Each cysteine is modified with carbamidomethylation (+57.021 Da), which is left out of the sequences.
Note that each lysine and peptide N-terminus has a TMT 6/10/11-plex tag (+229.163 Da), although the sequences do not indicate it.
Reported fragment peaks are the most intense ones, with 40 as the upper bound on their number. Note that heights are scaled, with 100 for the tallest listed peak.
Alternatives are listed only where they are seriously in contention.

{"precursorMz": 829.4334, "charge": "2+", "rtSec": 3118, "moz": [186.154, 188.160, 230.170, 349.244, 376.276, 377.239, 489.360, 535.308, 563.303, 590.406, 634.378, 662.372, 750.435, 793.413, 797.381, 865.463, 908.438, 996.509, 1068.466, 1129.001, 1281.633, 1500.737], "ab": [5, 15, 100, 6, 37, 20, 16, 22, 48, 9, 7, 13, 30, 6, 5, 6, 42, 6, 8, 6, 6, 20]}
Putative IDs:
1) FGEVMDCTIK (confidence 99%)
Modifications: only the fixed ones
Formula: C67[13C]8H122N14[15N]2O21S2
Error: -5.9 ppm
Share of listed intensity explained: 88%
Bond coverage: 8 of 9
Source protein: Heterogeneous nuclear ribonucleoprotein A/B (hnrnpabb, Q6NYA1)
Protein's organism: Danio rerio
Measured neutral mass: 1656.852 Da
Identified fragments: {"y1": 376.28, "y2": 489.36, "y3": 590.41, "y4": 750.44, "y5": 865.46, "y6": 996.51, "y9": 1281.63, "b1": 377.24, "b3": 563.30, "b4": 662.37, "b5": 793.41, "b6": 908.44, "b7": 1068.47, "a1": 349.24, "a3": 535.31, "a4": 634.38, "tag ion": 230.17}

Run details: The sample was taken from Danio rerio. Sample details: material: testis; time: 21 days exposure. Digestion: trypsin. Measured on Q Exactive.